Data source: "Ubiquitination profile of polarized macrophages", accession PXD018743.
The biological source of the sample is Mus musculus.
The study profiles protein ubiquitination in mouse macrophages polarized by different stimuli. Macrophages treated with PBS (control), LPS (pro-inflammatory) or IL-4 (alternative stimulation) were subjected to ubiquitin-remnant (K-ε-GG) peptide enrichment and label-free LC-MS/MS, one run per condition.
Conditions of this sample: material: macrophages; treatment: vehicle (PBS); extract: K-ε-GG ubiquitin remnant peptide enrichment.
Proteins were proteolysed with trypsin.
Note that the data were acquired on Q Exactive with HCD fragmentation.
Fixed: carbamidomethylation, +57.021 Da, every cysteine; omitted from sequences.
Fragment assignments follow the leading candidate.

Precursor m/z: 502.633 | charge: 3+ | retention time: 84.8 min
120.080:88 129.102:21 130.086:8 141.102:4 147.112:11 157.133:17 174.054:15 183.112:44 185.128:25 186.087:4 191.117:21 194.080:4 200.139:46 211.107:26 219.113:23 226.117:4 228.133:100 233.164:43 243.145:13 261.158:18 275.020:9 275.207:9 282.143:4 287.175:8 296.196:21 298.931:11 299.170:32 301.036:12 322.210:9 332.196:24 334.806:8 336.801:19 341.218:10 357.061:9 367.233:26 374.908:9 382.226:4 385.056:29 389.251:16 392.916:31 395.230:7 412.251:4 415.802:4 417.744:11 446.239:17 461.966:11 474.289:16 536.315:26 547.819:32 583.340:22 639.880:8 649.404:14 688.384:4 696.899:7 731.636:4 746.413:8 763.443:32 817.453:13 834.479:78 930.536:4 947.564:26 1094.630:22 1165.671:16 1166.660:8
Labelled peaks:
y1 147.112
y3(2+) 183.112
y8 947.564
y8(2+) 474.289
y9 1094.630
y9(2+) 547.819
y10 1165.671
y10(2+) 583.340
y11(2+) 639.880
y13(2+) 696.899
b3 228.133
b4 341.218
b5 412.251
y1-H2O 129.102
y1-NH3 130.086
y8-NH3 930.536
y13-NH3(2+) 688.384
a3 200.139
int(GGIA) 299.170
int(IAF) 332.196
immonium F 120.080
ID: LGGIAFVAIK(+114.04)GAFK
Assignment confidence: 60%
Alternative assignments: LGGIAFVAIKGAFK(+114.04) - 40%
Taxon: Mus musculus; Measured neutral mass: 1504.877 Da